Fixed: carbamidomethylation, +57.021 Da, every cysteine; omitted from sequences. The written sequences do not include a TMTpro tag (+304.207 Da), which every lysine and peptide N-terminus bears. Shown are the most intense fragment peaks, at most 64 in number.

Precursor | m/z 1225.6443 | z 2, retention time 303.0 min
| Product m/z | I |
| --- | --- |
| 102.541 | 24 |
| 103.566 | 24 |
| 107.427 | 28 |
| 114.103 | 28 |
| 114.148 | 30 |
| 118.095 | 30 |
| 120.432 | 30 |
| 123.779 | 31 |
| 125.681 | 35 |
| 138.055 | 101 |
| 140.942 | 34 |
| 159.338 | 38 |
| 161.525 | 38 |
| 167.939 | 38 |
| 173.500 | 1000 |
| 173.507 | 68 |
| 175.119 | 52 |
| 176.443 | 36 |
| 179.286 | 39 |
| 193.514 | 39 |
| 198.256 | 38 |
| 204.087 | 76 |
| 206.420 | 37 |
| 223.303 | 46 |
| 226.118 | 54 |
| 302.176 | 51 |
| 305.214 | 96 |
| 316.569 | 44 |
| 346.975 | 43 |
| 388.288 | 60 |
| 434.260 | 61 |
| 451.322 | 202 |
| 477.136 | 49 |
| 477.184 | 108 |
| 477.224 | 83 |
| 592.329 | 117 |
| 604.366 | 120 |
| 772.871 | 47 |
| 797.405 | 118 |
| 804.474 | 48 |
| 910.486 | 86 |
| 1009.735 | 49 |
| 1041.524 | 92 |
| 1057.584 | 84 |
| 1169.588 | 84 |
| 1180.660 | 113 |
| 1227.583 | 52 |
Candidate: EEFSIMQTPAGELFDK
Estimated confidence: 0.90
Mods: only the fixed ones
Monoisotopic mass: 2449.2696 Da
Precursor error: +1.8 ppm
Intensity explained: 22%
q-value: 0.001
Protein match: Stalled ribosome sensor GCN1 (Gcn1, E9PVA8)
Location: 761-776
Stretches of unproven order: E2-S4, P9-D15
Explained peaks:
| m/z | ion |
|---|---|
| 451.322 | y1 |
| 797.405 | b4 |
| 1180.660 | y8 |
| 305.214 | whole tag |
| 1041.524 | b6 |
| 910.486 | b5 |
| 1169.588 | b7 |
| 434.260 | b1 |

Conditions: Sample source (organism): Mus musculus. The protease here was trypsin. The instrument was Orbitrap Fusion, and the fragmentation method was HCD.